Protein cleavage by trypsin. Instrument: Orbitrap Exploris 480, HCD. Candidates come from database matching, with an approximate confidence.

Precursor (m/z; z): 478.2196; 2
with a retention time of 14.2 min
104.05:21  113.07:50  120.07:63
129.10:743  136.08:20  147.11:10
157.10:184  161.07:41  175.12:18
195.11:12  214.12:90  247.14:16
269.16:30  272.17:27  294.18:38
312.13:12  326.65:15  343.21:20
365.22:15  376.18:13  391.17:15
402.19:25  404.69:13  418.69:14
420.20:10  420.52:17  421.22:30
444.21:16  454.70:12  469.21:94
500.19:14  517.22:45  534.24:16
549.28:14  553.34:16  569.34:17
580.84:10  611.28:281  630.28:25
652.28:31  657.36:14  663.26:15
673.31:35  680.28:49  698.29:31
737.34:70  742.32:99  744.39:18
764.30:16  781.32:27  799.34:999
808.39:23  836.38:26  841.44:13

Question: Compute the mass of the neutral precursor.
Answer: First m/z − 1.00728, then × 2: 954.425 Da.

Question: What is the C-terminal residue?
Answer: Threonine, i.e. T.

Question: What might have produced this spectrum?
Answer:
1. GVGMGRDYT: 0.98

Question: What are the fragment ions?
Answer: 120.07 [y(1)]; 611.28 [y(5)]; 742.32 [y(6)]; 799.34 [y(7)]; 157.10 [b(2)]; 214.12 [b(3)]; 673.31 [b(7)]; 836.38 [b(8)]; 418.69 [b(8)++]; 391.17 [y(7)-H2O++]; 129.10 [a(2)]; 469.21 [p-H2O++]; 402.19 [int(GMGR)]; 104.05 [imm M]; 136.08 [imm Y]

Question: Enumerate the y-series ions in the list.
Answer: y1, y5, y6 and y7.

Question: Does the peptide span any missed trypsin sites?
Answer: The count is 1, after R6.

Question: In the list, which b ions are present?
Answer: b2, b3, b7 and b8.

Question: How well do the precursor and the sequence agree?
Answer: Theoretical m/z 478.2187; mass error +1.8 ppm.